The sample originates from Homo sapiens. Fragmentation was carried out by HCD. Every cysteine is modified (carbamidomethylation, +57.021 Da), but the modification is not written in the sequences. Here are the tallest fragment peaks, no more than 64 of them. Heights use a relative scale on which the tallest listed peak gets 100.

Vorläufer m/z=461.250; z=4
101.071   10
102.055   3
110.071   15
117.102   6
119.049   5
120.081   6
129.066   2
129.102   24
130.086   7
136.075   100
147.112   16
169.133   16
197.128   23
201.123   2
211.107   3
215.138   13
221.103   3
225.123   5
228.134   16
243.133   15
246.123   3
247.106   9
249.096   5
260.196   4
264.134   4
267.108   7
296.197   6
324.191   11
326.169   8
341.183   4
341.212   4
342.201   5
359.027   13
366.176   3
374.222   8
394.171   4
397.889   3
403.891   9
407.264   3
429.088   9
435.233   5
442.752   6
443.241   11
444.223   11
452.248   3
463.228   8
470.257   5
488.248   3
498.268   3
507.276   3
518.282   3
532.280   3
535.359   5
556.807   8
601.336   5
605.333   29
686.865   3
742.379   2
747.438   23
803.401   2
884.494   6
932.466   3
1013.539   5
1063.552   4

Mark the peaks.
147.112 y1+
260.196 y2+
407.264 y3+
535.359 y4+
747.438 y6+
374.222 y6++
884.494 y7+
442.752 y7++
1013.539 y8+
507.276 y8++
556.807 y9++
605.333 y10++
403.891 y10+++
686.865 y11++
243.133 b2+
342.201 b3+
470.257 b4+
129.102 y1-H2O+
130.086 y1-NH3+
498.268 y8-H2O++
742.379 y12-NH3++
225.123 b2-H2O+
324.191 b3-H2O+
452.248 b4-H2O+
102.055 a1+
215.138 a2+
169.133 int PV-CO
197.128 int PV
228.134 int VQ
249.096 int EH-H2O
267.108 int EH
326.169 int PVE
341.183 int PDK
366.176 int VEH
463.228 int PVEH
488.248 int VQYP
601.336 int PDKFL
101.071 immonium Q
110.071 immonium H
120.081 immonium F
136.075 immonium Y

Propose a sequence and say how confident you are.
ELVQYPVEHPDKFLK (prob. 99%)

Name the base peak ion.
Ion: immonium Y. m/z: 136.075. Corresponds to the immonium ion of tyrosine.

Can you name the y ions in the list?
y1, y2, y3, y4, y6, y7, y8, y9, y10 and y11.

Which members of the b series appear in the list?
b2, b3 and b4.